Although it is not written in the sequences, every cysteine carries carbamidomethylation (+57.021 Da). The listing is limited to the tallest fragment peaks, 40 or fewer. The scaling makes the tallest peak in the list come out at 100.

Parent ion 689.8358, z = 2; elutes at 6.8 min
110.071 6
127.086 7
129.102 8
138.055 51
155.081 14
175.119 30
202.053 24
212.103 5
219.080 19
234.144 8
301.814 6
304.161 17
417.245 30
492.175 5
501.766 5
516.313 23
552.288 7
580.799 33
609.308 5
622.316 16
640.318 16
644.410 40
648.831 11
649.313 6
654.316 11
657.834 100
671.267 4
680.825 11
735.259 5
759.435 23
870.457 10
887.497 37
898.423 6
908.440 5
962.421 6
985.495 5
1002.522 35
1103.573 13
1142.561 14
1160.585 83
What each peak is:
y1+: 175.12
y2+: 304.16
y3+: 417.25
y4+: 516.31
y5+: 644.41
y6+: 759.44
y7+: 887.50
y8+: 1002.52
y8++: 501.77
y9+: 1103.57
y9++: 552.29
y10+: 1160.59
y10++: 580.80
y11++: 654.32
b2+: 219.08
b5+: 492.18
b7+: 735.26
b9+: 962.42
y8-NH3+: 985.50
y11-CH4SO++: 622.32
b2-CH4SO+: 155.08
b3-CH4SO+: 212.10
b7-CH4SO+: 671.27
b9-CH4SO+: 898.42
prec-CH4SO++: 657.83
prec-H2O++: 680.83
Best match: AM[Oxidation]GTDQDKVIER, very high
Chemical formula: C55H95N17O22S
Calculated mass: 1377.6558 Da
Error: +0.9 ppm
Matched intensity: 77%
Bonds covered: 11 of 11
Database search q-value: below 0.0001
Protein: ABC transporter domain-containing protein (SMACR_09589, A0A8S8ZD37)
Residues: 363-374
Protein's organism: Sordaria macrospora
Neutral mass: 1377.657 Da

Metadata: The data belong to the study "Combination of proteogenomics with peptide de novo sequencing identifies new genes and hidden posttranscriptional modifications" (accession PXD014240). The sample derives from Sordaria macrospora. Sample conditions: strain: R19027 (wild type); genotype: wild type; genome: PRJNA391581; material: mycelium; time: 7 days; medium: BMM liquid medium; method: trypsin digestion, pH 8. Proteolysis was carried out with trypsin.